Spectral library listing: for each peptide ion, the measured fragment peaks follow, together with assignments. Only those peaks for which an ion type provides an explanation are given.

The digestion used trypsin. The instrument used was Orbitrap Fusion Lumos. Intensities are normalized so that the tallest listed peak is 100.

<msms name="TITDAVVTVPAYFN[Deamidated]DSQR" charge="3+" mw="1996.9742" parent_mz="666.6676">
<Mz>169.097 175.119 183.112 187.143 201.123 215.139 387.187 390.209 484.242 502.253 505.236 549.747 583.310 601.321 620.264 767.332 801.433 930.396 1001.437 1098.485</Mz>
<RelativeIntensity>21 20 13 48 43 24 11 17 15 11 15 21 11 17 17 35 12 45 29 100</RelativeIntensity>
<assignment>"int PA" "y1" "int VT-H2O" "a2" "int VT" "b2" "int TDAV" "y3" "b5-H2O" "b5" "y4" "y9++" "b6-H2O" "b6" "y5" "y6" "b8" "y7" "y8" "y9"</assignment>
</msms>
Estimated confidence: secure